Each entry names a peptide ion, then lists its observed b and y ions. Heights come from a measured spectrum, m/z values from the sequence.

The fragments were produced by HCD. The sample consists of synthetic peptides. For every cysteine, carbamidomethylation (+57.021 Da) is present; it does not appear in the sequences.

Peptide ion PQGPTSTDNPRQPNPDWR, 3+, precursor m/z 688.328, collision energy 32
175.119 8 y1
226.119 40 b2
283.140 15 b3
361.198 83 y2
573.278 3 y4
583.297 5 y9++
640.305 28 b12++
640.318 28 y10++
688.831 30 b13++
697.832 3 y11++
748.355 8 y12++
784.374 7 y6
791.871 8 y13++
842.395 5 y14++
851.893 10 b16++
890.922 18 y15++
919.432 100 y16++
983.462 12 y17++

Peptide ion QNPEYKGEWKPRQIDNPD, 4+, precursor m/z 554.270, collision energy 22
134.045 20 y1
231.098 100 y2
243.109 15 b2
345.140 4 y3
469.204 4 b4
582.625 7 y14+++
623.980 11 b15+++
657.990 31 y16+++
661.994 67 b16+++
696.004 4 y17+++
727.855 4 y12++

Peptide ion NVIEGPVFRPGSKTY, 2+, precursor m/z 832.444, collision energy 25
182.081 1 y1
214.119 97 b2
283.129 6 y2
327.203 51 b3
411.224 4 y3
456.245 24 b4
498.256 1 y4
513.267 11 b5
576.314 6 y10++
604.825 26 y11++
610.320 1 b6
652.330 21 y6
669.346 26 y12++
691.383 6 b13++
709.388 4 b7
725.888 100 y13++
741.907 33 b14++
775.422 9 y14++
808.431 14 y7
856.456 3 b8
955.500 14 y8
1012.557 16 b9
1054.568 2 y9
1151.621 42 y10
1208.642 72 y11
1253.664 2 b12
1337.685 55 y12
1381.759 2 b13
1450.769 25 y13

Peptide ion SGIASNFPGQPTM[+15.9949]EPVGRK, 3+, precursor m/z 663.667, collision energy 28
145.061 3 b2
147.113 2 y1
258.145 39 b3
278.682 2 y5++
329.182 11 b4
360.235 3 y3
416.214 4 b5
416.721 1 y7++
515.771 13 y9++
530.257 1 b6
556.357 10 y5
579.800 1 y10++
608.311 5 y11++
656.838 100 y12++
677.325 5 b7
685.399 3 y6
730.372 28 y13++
787.393 18 y14++
830.909 50 y15++
831.400 45 b9
832.435 8 y7
866.428 65 y16++
922.970 2 y17++
933.482 2 y8
1030.535 19 y9
1215.615 2 y11
1312.668 8 y12

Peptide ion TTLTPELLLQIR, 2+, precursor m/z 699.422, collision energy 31
203.103 14 b2
416.262 9 y3
417.234 19 b4
491.308 19 y8++
529.346 4 y4
541.832 7 y9++
755.514 7 y6
981.609 100 y8
1082.657 15 y9
1195.741 10 y10

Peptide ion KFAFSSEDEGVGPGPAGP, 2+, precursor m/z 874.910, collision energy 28
116.071 16 y1
173.092 44 y2
244.129 5 y3
276.171 4 b2
341.182 55 y4
347.208 6 b3
398.203 15 y5
494.276 8 b4
495.256 76 y6
552.278 100 y7
581.308 5 b5
627.786 2 b12++
651.346 6 y8
668.340 2 b6
676.312 3 b13++
704.823 7 b14++
708.367 6 y9
753.349 2 b15++
788.868 4 b16++
797.383 7 b7
817.378 4 b17++
837.410 2 y10
912.410 10 b8
1041.452 9 b9
1098.474 12 b10
1197.542 55 b11
1254.564 31 b12
1255.544 14 y14
1351.616 1 b13
1408.638 14 b14
1576.728 2 b16

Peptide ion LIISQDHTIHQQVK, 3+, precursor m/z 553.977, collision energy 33
147.113 11 y1
227.175 35 b2
246.181 7 y2
340.259 1 b3
374.240 5 y3
495.778 7 y8++
502.298 5 y4
553.291 7 y9++
617.320 8 y10++
639.357 10 y5
660.836 50 y11++
717.378 100 y12++
752.441 4 y6
773.920 13 y13++
853.489 7 y7
990.548 3 y8
1105.575 3 y9
1320.666 1 y11

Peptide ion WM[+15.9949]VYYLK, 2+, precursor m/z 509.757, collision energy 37
147.113 100 y1
260.197 72 y2
334.122 53 b2
423.260 72 y3
433.190 28 b3
586.324 61 y4
596.254 4 b4
685.392 47 y5
832.427 28 y6